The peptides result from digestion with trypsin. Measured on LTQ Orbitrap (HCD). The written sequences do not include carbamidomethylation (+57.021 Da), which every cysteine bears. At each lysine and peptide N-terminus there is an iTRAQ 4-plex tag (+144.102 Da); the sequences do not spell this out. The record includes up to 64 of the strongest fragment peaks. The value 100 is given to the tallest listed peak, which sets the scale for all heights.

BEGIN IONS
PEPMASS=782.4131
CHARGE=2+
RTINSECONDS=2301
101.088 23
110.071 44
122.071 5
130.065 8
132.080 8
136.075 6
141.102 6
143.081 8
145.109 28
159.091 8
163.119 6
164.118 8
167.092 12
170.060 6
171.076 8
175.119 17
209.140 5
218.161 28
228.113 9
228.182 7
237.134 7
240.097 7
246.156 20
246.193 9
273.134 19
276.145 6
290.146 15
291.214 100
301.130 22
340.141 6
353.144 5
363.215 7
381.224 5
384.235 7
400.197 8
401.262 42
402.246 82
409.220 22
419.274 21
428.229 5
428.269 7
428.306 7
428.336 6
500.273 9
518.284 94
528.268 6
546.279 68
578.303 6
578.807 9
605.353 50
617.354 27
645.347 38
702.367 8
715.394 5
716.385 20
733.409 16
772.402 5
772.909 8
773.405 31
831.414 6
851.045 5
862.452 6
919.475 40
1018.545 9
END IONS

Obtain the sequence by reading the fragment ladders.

The neutral mass is 1562.812 Da for the 2+ precursor at m/z 782.4131.

With water plus a proton (19.018) as the starting point, the y ladder from the C-terminus reads:
y1 291.214: +272.196 = K(+144.10)
y2 419.274: +128.060 = Q
y3 605.353: +186.079 = W
y4 733.409: +128.056 = Q
y5 862.452: +129.043 = E
y6 919.475: +57.023 = G
y7 1018.545: +99.070 = V
Subtract the last y ion from the whole peptide (MH+): 545.27 = an unassigned stretch

b series, read from the N-terminus, starting from a proton (1.007):
b1 246.156: +245.149 = T with the terminal +144.10
b2 409.220: +163.064 = Y
b3 546.279: +137.059 = H
b4 645.347: +99.068 = V
b5 702.367: +57.020 = G
b6 831.414: +129.047 = E

The peptide assignment is TYHVGEQWQK, for which the calculated mass is 1562.809 Da.

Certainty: 99%
Annotated peaks: y1+ 291.214, y2+ 419.274, y3+ 605.353, y4+ 733.409, y5+ 862.452, y6+ 919.475, y7+ 1018.545, y8++ 578.303, b1+ 246.156, b2+ 409.220, b3+ 546.279, b4+ 645.347, b5+ 702.367, b6+ 831.414, y2-H2O+ 401.262, y2-NH3+ 402.246, y4-NH3+ 716.385, b3-H2O+ 528.268, a1+ 218.161, a2+ 381.224, a3+ 518.284, a4+ 617.354, p-H2O++ 773.405, HV-CO internal 209.140, HV internal 237.134, YH-CO internal 273.134, YH internal 301.130, YHV internal 400.197, imm(H) 110.071, imm(Y) 136.075, imm(W) 159.091, whole tag 145.109, y8++ iso1 578.807